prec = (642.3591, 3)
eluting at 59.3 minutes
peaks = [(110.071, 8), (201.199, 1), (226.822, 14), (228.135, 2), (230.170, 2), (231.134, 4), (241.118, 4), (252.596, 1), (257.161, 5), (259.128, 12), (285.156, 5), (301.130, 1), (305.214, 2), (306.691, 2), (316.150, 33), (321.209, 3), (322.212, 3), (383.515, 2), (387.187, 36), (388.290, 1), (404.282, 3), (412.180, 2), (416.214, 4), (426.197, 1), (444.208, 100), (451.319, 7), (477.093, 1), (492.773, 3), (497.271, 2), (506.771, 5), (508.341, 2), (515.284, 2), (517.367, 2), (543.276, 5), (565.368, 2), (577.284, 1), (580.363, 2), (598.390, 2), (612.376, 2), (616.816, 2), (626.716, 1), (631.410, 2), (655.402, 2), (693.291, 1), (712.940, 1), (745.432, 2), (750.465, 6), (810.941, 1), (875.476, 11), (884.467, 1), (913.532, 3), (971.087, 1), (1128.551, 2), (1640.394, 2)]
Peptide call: [TMTpro]-VLNEDHYGLEK[TMTpro]
Assignment confidence: 99%
Next best: none close
Formula: C74[13C]14H139N17[15N]4O26
Monoisotopic mass: 1924.0551 Da
Precursor error: +0.2 ppm
Intensity explained: 16%
Backbone bonds with an ion: 9 of 10
Order not fixed by the main ion series: E4-D5
Interpreted peaks: immonium H at 110.07, cleaved tag at 305.21, b1 at 404.28, y1 at 451.32, b6^2 at 506.77, b2 at 517.37, y2 at 580.36, b8^2 at 616.82, b3 at 631.41, y4 at 750.47, b5 at 875.48, y5 at 913.53

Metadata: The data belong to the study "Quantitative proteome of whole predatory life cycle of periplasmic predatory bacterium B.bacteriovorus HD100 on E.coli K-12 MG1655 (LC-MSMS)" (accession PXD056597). Origin (species): Bdellovibrio bacteriovorus HD100. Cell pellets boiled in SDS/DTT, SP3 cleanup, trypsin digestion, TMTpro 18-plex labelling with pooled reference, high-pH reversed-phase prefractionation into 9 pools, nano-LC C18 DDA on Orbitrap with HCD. Proteins were digested with trypsin. Measurements were performed with Orbitrap Fusion Lumos as the instrument.